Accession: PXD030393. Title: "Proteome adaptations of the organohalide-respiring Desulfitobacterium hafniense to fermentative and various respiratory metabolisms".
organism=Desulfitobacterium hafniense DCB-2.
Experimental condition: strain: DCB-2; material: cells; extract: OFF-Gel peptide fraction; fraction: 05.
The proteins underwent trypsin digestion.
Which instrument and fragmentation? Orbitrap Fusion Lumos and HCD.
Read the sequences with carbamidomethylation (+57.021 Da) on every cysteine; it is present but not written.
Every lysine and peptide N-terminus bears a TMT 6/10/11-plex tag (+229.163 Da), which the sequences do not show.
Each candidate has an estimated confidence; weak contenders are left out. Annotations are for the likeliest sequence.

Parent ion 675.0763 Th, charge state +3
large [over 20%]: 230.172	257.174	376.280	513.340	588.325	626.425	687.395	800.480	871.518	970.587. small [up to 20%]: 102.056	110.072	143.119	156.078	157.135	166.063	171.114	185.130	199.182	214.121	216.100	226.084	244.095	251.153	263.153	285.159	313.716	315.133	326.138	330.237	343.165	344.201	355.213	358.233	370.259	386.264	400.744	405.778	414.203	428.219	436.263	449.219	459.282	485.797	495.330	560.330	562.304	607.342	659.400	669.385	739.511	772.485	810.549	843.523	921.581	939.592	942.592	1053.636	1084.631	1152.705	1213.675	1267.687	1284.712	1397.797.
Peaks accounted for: 102.056: imm E | 110.072: imm H | 143.119: int AV-CO | 157.135: int LA-CO | 171.114: int AV | 185.130: int LA | 214.121: int VN | 216.100: int NE-CO | 226.084: int NE-H2O | 230.172: tag ion | 244.095: int NE | 251.153: int IH | 257.174: y2^2 | 285.159: int AVN | 313.716: y3^2 | 315.133: int NEA | 330.237: a1 | 343.165: int VNE | 358.233: b1 | 370.259: y4^2 | 376.280: y1 | 405.778: y5^2 | 414.203: int AVNE | 428.219: int NEAL | 459.282: b2 | 495.330: y2-H2O | 513.340: y2 | 560.330: a3 | 588.325: b3 | 626.425: y3 | 659.400: a4 | 669.385: b4-H2O | 687.395: b4 | 739.511: y4 | 772.485: a5 | 800.480: b5 | 810.549: y5 | 843.523: a6 | 871.518: b6 | 921.581: y6-H2O | 939.592: y6 | 942.592: a7 | 970.587: b7 | 1053.636: y7 | 1084.631: b8 | 1152.705: y8 | 1213.675: b9 | 1267.687: b10-NH3 | 1284.712: b10 | 1397.797: b11
Proposed peptide: QTEVLAVNEALIHK
Confidence in the match: 99%
Close rivals: none
PTMs: only the fixed ones
Theoretical neutral mass: 2022.1879 Da
Cleavages seen: 13 of 13
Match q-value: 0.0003
Protein match: Methyl-accepting chemotaxis sensory transducer (Dhaf_4430, B8FVN3)
Location: 117-130
Measured neutral mass: 2022.207 Da
Order not shown by the fragments: none